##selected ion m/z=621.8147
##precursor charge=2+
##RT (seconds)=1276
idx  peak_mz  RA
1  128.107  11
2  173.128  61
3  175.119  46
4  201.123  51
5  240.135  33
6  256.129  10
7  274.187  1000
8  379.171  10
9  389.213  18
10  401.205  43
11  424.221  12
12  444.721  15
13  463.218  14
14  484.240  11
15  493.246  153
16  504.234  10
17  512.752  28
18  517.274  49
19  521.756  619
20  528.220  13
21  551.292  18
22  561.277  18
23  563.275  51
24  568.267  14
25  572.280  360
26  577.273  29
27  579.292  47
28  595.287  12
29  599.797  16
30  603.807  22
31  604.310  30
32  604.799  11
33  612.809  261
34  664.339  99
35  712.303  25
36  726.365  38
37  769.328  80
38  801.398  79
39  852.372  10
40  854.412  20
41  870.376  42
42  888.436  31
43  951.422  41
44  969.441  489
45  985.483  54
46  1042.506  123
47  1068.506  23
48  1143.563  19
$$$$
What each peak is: 173.128 a2, 175.119 y1, 201.123 b2, 240.135 b3-H2O, 256.129 internal TGP, 274.187 y2, 379.171 internal GPSH, 389.213 y3, 401.205 y6 2+, 424.221 b5-H2O, 444.721 y7 2+, 484.240 y8-H2O 2+, 493.246 y8 2+, 512.752 y9-H2O 2+, 517.274 y4, 521.756 y9 2+, 528.220 internal HFQD, 551.292 a6, 561.277 b6-H2O, 563.275 y10-H2O 2+, 572.280 y10 2+, 579.292 b6, 612.809 parent-H2O 2+, 664.339 y5, 712.303 internal PSHFQD, 726.365 b7, 801.398 y6, 854.412 b8, 888.436 y7, 951.422 b9-H2O, 969.441 b9, 985.483 y8, 1042.506 y9, 1068.506 b10, 1143.563 y10
Suggested sequence: VTGPSHFQDVR (0.99)
Mods: none
Precursor mass error: -0.4 ppm
Share of listed intensity explained: 93%
Cleavages seen: 10 of 10

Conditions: Experimental condition: run type: standard. Precursors were fragmented using HCD. No biological sample was used; the peptides were synthesised.